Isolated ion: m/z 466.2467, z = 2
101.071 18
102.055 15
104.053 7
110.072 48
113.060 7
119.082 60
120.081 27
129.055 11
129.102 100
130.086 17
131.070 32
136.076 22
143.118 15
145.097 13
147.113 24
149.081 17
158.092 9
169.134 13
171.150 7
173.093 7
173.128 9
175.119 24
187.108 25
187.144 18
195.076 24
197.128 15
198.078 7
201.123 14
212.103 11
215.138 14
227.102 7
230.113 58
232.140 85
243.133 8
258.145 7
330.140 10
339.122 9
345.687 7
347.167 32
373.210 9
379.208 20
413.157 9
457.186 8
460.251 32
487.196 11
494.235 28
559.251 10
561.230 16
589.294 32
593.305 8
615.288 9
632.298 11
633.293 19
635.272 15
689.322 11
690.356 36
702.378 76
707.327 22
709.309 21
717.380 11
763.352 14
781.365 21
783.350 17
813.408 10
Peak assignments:
m/z 175.119: y1
m/z 232.140: y2
m/z 347.167: y3
m/z 460.251: y4
m/z 589.294: y5
m/z 702.378: y6
m/z 230.113: b2
m/z 158.092: y1-17
m/z 330.140: y3-17
m/z 813.408: y7-17
m/z 212.103: b2-18
m/z 101.071: Q immonium
m/z 102.055: E immonium
Possible sequences:
1. TQLEIN(deam)GR, probability 99%
Mods: deamidation on N6; Calculated monoisotopic mass: 930.4771 Da; Precursor error: +1.9 ppm; Neutral mass: 930.479 Da

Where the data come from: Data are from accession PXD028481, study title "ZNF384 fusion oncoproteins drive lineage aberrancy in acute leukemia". Sampled organism(s): Homo sapiens. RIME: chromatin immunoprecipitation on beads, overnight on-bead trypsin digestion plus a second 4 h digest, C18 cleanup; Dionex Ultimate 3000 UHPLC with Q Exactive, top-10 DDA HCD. The peptides result from digestion with trypsin. Tandem mass spectra were obtained on Q Exactive by means of HCD fragmentation.